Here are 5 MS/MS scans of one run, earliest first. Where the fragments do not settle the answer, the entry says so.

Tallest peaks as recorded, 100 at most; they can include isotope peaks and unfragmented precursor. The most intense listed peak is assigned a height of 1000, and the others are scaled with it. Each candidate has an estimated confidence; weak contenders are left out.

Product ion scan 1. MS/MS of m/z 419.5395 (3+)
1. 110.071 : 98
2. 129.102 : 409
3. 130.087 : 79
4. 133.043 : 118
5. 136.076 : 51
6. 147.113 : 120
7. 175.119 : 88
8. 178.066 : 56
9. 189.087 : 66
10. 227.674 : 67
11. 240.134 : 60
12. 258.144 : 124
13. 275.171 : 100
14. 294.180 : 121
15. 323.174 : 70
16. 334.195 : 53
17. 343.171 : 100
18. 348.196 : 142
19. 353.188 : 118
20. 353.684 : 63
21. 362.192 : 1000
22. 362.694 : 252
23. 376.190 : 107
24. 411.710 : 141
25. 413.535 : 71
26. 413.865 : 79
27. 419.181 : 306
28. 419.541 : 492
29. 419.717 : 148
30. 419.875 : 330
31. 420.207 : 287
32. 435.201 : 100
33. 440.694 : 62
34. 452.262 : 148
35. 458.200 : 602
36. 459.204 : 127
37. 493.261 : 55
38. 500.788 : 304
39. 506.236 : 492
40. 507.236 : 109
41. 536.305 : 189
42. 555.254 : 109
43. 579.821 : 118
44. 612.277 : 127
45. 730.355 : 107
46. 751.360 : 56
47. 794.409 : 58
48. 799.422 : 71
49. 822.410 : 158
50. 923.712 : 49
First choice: RGEDPT[-18.0106]IAC[+57.0215]QK, probability 0.85
Precursor error: -1.0 ppm
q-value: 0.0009
Peak labels:
* 147.113 = y(1)
* 275.171 = y(2)
* 435.201 = y(3)
* 506.236 = y(4)
* 799.422 = y(7)
* 343.171 = b(3)
* 458.200 = b(4)
* 555.254 = b(5)
* 751.360 = b(7)
* 376.190 = b(7)(2+)
* 822.410 = b(8)
* 411.710 = b(8)(2+)
* 129.102 = y(1)-H2O
* 130.087 = y(1)-NH3
* 258.144 = y(2)-NH3
* 413.535 = precursor-H2O(3+)
* 413.865 = precursor-NH3(3+)
* 419.541 = precursor(3+)
* 294.180 = internal PT[-18.0106]I
* 133.043 = immonium C(cam)
* 419.875 = precursor(3+) iso1
* 420.207 = precursor(3+) iso2
* 459.204 = b(4) iso1
* 507.236 = y(4) iso1

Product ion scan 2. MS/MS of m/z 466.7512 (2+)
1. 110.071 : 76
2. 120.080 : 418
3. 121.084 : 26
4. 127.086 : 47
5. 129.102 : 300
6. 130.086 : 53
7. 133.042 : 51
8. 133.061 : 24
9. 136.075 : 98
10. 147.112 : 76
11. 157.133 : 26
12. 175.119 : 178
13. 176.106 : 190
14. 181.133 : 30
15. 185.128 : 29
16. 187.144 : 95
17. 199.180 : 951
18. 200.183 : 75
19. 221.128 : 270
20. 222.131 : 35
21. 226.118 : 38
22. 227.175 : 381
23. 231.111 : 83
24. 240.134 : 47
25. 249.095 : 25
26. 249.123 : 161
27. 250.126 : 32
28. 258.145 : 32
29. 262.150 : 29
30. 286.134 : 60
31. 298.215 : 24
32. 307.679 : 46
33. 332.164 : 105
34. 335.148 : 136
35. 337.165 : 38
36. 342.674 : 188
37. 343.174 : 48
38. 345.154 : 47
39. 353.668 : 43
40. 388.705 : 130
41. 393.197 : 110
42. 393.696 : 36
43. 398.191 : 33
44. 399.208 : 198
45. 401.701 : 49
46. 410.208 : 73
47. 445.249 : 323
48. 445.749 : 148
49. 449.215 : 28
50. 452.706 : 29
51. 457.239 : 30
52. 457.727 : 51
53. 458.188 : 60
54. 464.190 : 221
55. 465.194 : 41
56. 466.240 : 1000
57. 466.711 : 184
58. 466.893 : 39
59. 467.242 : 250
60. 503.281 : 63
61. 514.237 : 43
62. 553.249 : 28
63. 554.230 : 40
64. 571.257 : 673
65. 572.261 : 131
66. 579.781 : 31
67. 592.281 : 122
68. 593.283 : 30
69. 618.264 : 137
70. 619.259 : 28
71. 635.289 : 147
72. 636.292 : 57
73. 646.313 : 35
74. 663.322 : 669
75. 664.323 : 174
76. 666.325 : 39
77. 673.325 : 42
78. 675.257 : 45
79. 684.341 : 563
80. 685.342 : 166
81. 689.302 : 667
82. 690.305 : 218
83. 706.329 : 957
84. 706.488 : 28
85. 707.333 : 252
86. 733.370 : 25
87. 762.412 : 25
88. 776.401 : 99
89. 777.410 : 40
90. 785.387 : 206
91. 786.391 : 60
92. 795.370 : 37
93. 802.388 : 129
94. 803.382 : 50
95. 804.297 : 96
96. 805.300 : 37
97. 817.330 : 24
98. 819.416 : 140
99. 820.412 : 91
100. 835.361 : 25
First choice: LLAK[+43.0058]EC[+57.0215]R, probability 0.90
Precursor error: -3.3 ppm
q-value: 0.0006
Peak labels:
* 175.119 = y(1)
* 335.148 = y(2)
* 464.190 = y(3)
* 635.289 = y(4)
* 706.329 = y(5)
* 353.668 = y(5)(2+)
* 819.416 = y(6)
* 410.208 = y(6)(2+)
* 227.175 = b(2)
* 298.215 = b(3)
* 618.264 = y(4)-NH3
* 689.302 = y(5)-NH3
* 345.154 = y(5)-NH3(2+)
* 802.388 = y(6)-NH3
* 401.701 = y(6)-NH3(2+)
* 199.180 = a(2)
* 133.042 = immonium C(cam)
* 200.183 = a(2) iso1
* 465.194 = y(3) iso1
* 636.292 = y(4) iso1
* 690.305 = y(5)-NH3 iso1
* 707.333 = y(5) iso1

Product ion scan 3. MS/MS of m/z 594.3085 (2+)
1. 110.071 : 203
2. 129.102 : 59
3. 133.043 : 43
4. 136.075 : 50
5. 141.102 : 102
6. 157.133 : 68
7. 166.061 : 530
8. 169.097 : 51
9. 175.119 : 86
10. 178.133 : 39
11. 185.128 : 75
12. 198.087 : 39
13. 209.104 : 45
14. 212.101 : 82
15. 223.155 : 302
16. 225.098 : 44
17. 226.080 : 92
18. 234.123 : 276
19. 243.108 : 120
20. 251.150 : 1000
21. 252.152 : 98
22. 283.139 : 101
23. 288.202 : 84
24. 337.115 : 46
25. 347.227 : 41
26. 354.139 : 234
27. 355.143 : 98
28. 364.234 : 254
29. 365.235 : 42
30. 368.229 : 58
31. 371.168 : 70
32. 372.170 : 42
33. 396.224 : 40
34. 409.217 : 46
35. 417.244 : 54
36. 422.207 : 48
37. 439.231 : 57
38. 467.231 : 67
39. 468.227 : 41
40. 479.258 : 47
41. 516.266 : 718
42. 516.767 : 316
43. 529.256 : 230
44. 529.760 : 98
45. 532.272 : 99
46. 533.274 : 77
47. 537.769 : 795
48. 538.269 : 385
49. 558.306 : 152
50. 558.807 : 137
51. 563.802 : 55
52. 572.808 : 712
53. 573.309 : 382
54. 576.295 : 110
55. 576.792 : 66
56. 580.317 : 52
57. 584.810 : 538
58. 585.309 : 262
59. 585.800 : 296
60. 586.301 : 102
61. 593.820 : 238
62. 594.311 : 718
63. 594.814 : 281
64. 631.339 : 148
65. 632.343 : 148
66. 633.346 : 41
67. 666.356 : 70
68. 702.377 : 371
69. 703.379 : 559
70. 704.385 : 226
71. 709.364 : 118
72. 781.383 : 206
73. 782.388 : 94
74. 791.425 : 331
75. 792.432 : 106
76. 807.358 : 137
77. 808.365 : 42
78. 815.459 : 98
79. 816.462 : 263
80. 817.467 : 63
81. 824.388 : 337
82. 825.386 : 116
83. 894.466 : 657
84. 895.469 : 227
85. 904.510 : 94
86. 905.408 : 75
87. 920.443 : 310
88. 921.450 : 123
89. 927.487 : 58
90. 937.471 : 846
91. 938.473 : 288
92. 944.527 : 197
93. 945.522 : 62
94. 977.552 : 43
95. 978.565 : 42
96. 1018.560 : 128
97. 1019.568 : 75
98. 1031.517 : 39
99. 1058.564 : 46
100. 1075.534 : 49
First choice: IHLDEK[+43.0058]SFR, probability 0.90
Precursor error: -5.9 ppm
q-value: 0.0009
Peak labels:
* 175.119 = y(1)
* 409.217 = y(3)
* 580.317 = y(4)
* 709.364 = y(5)
* 824.388 = y(6)
* 937.471 = y(7)
* 537.769 = y(8)(2+)
* 251.150 = b(2)
* 364.234 = b(3)
* 479.258 = b(4)
* 807.358 = y(6)-NH3
* 920.443 = y(7)-NH3
* 529.256 = y(8)-NH3(2+)
* 223.155 = a(2)
* 585.800 = precursor-NH3(2+)
* 594.311 = precursor(2+)
* 110.071 = immonium H
* 252.152 = b(2) iso1
* 365.235 = b(3) iso1
* 529.760 = y(8)-NH3(2+) iso1
* 538.269 = y(8)(2+) iso1
* 586.301 = precursor-NH3(2+) iso1
* 594.814 = precursor(2+) iso1
* 808.365 = y(6)-NH3 iso1
* 825.386 = y(6) iso1
* 921.450 = y(7)-NH3 iso1
* 938.473 = y(7) iso1

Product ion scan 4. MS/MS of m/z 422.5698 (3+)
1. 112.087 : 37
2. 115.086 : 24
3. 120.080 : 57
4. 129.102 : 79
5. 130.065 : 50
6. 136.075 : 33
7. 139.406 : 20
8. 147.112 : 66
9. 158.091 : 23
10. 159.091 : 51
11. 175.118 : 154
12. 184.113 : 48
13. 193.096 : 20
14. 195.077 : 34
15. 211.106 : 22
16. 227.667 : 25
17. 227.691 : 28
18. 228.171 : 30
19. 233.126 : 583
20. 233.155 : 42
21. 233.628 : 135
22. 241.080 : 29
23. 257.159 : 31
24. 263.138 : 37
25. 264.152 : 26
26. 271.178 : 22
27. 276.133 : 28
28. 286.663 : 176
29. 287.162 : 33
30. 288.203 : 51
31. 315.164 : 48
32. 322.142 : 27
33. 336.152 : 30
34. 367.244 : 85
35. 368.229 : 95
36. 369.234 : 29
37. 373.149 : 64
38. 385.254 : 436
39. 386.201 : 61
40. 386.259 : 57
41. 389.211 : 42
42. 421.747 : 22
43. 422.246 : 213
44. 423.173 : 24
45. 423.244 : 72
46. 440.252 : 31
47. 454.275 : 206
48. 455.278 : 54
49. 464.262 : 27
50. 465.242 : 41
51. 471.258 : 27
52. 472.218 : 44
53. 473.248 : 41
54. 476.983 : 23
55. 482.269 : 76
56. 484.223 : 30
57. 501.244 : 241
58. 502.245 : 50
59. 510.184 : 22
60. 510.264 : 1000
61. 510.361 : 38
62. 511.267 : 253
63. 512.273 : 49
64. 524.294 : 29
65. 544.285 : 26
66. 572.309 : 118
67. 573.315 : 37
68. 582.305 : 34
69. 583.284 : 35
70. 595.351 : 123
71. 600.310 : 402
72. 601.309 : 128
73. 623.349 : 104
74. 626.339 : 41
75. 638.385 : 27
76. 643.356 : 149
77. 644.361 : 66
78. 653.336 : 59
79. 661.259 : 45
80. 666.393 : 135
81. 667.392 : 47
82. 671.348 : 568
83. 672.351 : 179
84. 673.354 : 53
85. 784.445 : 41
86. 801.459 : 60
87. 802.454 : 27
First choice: KGEWVALN[-17.0265]PLR, probability 0.75
Peak labels:
* 175.118 = y(1)
* 288.203 = y(2)
* 385.254 = y(3)
* 482.269 = y(4)
* 595.351 = y(5)
* 666.393 = y(6)
* 315.164 = b(3)
* 501.244 = b(4)
* 600.310 = b(5)
* 671.348 = b(6)
* 158.091 = y(1)-NH3
* 271.178 = y(2)-NH3
* 367.244 = y(3)-H2O
* 368.229 = y(3)-NH3
* 464.262 = y(4)-H2O
* 465.242 = y(4)-NH3
* 233.126 = y(4)-NH3(2+)
* 484.223 = b(4)-NH3
* 582.305 = b(5)-H2O
* 583.284 = b(5)-NH3
* 653.336 = b(6)-H2O
* 473.248 = a(4)
* 643.356 = a(6)
* 195.077 = internal N[-17.0265]P
* 211.106 = internal LN[-17.0265]
* 373.149 = internal GEW
* 472.218 = internal GEWV
* 112.087 = immonium R-NH3
* 159.091 = immonium W
* 233.628 = y(4)-NH3(2+) iso1
* 369.234 = y(3)-NH3 iso1
* 386.259 = y(3) iso1
* 502.245 = b(4) iso1
* 601.309 = b(5) iso1
* 644.361 = a(6) iso1
* 667.392 = y(6) iso1
* 672.351 = b(6) iso1
* 673.354 = b(6) iso2

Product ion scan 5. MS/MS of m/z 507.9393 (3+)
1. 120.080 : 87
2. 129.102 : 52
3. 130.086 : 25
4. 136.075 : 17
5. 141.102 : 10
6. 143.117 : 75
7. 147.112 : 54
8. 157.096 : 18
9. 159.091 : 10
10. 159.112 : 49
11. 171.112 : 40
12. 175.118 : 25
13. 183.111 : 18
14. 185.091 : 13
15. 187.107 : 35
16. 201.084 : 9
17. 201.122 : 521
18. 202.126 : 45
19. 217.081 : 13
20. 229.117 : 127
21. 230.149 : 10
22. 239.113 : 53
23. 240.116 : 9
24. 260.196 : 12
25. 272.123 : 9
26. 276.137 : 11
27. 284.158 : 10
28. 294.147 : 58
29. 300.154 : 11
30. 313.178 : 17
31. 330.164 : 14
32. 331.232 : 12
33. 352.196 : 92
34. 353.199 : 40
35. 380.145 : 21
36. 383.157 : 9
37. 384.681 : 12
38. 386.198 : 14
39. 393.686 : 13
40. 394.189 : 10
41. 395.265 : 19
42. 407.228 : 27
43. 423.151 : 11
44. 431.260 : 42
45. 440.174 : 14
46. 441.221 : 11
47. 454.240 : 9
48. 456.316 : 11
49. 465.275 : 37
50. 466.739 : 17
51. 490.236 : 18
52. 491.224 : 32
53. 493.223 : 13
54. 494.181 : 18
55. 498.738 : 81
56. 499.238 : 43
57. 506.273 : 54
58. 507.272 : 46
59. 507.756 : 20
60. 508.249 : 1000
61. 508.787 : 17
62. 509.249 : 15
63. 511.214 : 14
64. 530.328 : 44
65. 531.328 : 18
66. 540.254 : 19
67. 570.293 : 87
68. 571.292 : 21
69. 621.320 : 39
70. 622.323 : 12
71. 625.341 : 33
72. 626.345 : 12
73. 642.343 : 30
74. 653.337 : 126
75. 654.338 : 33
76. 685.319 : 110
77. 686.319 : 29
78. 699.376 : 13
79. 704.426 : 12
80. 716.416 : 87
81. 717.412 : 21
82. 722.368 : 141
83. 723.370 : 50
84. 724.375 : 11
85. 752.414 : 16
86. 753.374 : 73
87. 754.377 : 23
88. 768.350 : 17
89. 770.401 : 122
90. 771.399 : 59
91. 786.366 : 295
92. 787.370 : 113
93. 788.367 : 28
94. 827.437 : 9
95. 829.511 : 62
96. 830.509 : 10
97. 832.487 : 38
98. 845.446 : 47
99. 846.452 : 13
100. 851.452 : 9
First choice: THLPGFVEQAE[-18.0106]ALK, probability 0.55; or THLPGFVE[-18.0106]QAEALK, probability 0.30
Peak labels, taking the likeliest candidate:
* 147.112 = y(1)
* 260.196 = y(2)
* 331.232 = y(3)
* 770.401 = y(7)
* 239.113 = b(2)
* 352.196 = b(3)
* 506.273 = b(5)
* 653.337 = b(6)
* 129.102 = y(1)-H2O
* 130.086 = y(1)-NH3
* 753.374 = y(7)-NH3
* 851.452 = y(8)-H2O
* 625.341 = a(6)
* 440.174 = internal EQAE[-18.0106]
* 120.080 = immonium F
* 240.116 = b(2) iso1
* 353.199 = b(3) iso1
* 626.345 = a(6) iso1
* 654.338 = b(6) iso1
* 754.377 = y(7)-NH3 iso1
* 771.399 = y(7) iso1

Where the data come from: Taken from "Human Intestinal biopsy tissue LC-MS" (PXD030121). The sample under study is from Homo sapiens. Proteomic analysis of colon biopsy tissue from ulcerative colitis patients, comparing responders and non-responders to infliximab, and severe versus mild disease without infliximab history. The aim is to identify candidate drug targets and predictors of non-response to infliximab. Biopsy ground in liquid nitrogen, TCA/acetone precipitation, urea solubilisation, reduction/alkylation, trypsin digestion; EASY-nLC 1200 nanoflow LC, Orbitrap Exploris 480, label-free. Conditions of this sample: material: colon biopsy tissue; clinical group: severe ulcerative colitis; treatment: none (no infliximab history). Proteins were cut into peptides with trypsin. Mass spectrometer Orbitrap Exploris 480, fragmentation HCD.